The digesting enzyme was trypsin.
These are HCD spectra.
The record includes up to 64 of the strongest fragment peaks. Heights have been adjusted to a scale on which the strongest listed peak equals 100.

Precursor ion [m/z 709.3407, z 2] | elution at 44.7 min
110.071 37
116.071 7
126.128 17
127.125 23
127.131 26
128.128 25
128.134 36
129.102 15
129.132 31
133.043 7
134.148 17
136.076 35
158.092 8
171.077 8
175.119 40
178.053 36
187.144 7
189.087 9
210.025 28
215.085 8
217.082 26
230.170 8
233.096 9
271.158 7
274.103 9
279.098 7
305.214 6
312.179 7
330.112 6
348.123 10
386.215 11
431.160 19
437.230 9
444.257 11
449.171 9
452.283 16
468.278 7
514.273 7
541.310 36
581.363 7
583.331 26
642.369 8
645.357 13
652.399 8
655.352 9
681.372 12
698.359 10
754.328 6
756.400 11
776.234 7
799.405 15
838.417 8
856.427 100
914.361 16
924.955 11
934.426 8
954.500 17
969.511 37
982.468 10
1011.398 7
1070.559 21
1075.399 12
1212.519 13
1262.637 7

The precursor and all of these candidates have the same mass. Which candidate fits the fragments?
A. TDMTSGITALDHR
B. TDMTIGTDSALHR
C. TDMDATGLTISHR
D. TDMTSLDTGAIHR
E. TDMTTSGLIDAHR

B: TDMTIGTDSALHR. Per candidate, the matched b and y ions number 7 for A, 11 for B, 5 for C, 7 for D and 7 for E.

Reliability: 99%
Assigned peaks: {"y1": 175.119, "y2": 312.179, "y5": 583.331, "y6": 698.359, "y7": 799.405, "y8": 856.427, "y9": 969.511, "y10": 1070.559, "b2": 217.082, "b3": 348.123, "b4": 449.171, "y1-NH3": 158.092, "y8-H2O": 838.417, "b3-H2O": 330.112, "b4-H2O": 431.160, "a2": 189.087, "internal GTD": 274.103, "immonium H": 110.071}